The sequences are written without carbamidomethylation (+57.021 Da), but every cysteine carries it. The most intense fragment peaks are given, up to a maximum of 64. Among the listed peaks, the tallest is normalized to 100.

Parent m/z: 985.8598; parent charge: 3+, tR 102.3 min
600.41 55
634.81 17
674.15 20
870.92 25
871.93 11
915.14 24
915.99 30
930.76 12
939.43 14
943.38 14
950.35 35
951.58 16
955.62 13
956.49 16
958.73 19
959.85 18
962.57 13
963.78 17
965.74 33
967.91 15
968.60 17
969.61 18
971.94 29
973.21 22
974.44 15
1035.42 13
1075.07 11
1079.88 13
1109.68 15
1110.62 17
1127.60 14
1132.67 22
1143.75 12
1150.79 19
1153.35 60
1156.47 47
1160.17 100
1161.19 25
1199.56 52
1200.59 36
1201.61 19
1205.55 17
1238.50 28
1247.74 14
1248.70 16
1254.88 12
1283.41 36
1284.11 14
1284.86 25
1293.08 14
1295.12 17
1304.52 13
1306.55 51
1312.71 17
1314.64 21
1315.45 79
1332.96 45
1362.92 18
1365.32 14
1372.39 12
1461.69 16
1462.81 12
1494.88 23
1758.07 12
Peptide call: TIIPLISQCTPK(carb)VDFPQDQLATLTGR [very weak, 35%]; else other [moderate, 65%]
Ions assigned:
* 1153.35 = y(20)^2
* 600.41 = y(11)^2 or y(6)-H2O
* 1199.56 = y(11)
* 1200.59 = y(11) 13C
* 965.74 = y(17)^2
* 915.14 = y(16)^2
* 1494.88 = b(13)
* 1314.64 = y(23)^2
* 674.15 = y(12)^2
* 1362.92 = b(24)^2
* 1205.55 = b(21)^2
* 1110.62 = b(10)-NH3
* 956.49 = y(9)-H2O or y(17)-H2O^2
* 1461.69 = y(13)
* 1109.68 = y(19)^2 or b(10)-H2O
* 1127.60 = b(10)
* 1462.81 = y(13) 13C

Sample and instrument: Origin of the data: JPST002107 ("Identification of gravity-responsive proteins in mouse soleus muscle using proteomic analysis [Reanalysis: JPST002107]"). The sample originates from Mus musculus. The sample: strain: C57BL/6J; material: soleus muscle; treatment: hypergravity. Proteins were cut into peptides with trypsin. Acquisition instrument: LTQ Orbitrap Elite. MS2 resolution: low (0.5 m/z tolerance).